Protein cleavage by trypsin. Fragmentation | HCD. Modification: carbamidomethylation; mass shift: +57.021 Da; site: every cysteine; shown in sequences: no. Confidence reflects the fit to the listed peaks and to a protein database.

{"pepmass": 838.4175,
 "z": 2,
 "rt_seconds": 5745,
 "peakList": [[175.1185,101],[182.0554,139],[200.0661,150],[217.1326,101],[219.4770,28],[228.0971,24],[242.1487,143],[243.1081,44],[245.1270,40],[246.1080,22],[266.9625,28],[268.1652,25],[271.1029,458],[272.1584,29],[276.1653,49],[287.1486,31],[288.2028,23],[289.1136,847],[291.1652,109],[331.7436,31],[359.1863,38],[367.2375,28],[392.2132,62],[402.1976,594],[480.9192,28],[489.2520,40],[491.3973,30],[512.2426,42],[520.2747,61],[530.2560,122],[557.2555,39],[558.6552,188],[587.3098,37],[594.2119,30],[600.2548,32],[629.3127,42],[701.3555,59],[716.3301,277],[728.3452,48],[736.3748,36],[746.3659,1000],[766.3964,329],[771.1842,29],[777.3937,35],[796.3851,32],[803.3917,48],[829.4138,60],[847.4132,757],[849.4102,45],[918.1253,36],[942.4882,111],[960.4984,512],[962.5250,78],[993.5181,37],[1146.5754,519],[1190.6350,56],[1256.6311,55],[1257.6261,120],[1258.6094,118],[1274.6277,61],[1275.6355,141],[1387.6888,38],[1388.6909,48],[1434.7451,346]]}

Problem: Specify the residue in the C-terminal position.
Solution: Lysine, written K.

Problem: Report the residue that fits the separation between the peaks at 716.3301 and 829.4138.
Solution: They sit 113.0837 apart, and that matches leucine or isoleucine (L/I) (residue mass 113.0841).

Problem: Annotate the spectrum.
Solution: 291.1652 y3; 392.2132 y4; 520.2747 y5; 746.3659 y7; 847.4132 y8; 960.4984 y9; 1146.5754 y10; 1274.6277 y11; 289.1136 b3; 402.1976 b4; 530.2560 b5; 716.3301 b6; 829.4138 b7; 942.4882 y9-18; 1256.6311 y11-18; 629.3127 y11-17(2+); 200.0661 b2-18; 271.1029 b3-18; 512.2426 b5-18; 228.0971 int TSG-18; 242.1487 int LQ; 246.1080 int TSG; 272.1584 int SAL

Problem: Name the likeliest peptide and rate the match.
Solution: (+43.01)-SSALQWLTPEQTSGK (confidence 0.99)

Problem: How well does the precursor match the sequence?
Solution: Calculation gives m/z 838.4179, hence an error of -0.5 ppm.

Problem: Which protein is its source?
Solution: Leukotriene A-4 hydrolase (LTA4H, P09960), residues 113 to 127.

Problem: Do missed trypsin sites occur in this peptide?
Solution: No missed sites.

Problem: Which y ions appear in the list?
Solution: y3, y4, y5, y7, y8, y9, y10 and y11.